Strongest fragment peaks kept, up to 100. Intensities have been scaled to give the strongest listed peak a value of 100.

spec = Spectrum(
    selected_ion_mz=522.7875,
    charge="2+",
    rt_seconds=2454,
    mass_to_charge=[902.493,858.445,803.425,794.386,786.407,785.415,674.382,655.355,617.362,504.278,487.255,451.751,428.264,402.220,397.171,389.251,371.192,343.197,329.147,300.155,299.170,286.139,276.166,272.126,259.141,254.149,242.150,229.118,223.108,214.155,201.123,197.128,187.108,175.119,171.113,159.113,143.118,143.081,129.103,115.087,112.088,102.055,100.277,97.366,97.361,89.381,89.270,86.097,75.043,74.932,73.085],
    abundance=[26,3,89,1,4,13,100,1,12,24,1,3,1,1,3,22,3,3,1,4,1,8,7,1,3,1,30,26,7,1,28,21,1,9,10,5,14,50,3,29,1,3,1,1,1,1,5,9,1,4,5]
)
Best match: AAVEGIDLTR
Assignment confidence: very high, 99%
Mods: none; Formula: C44H77N13O16; Mass error: -0.6 ppm; Share of listed intensity explained: 87%; Cleavages seen: 8 of 9; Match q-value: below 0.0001; Protein match: Aconitase (Pden_4567, A1BAT6); Observed mass: 1043.560 Da; Residues the ladder does not order: none
Fragment annotation:
86.097	imm L/I
102.055	imm E
112.088	imm R-NH3
115.087	a2
143.081	b2
143.118	internal AV-CO
171.113	internal AV
175.119	y1
201.123	internal VE-CO
214.155	a3
229.118	internal VE
242.150	b3
259.141	y2-NH3
276.166	y2
286.139	internal VEG
300.155	internal AVE
343.197	a4
371.192	b4
389.251	y3
402.220	y7²⁺
451.751	y8²⁺
487.255	y4-NH3
504.278	y4
617.362	y5
674.382	y6
785.415	y7-H2O
803.425	y7
902.493	y8

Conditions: In terms of species, the sample is from Paracoccus denitrificans SD1. Recorded for this sample: material: cells. Proteolysis was carried out with trypsin. Spectra were recorded on Orbitrap Exploris 480 using HCD fragmentation.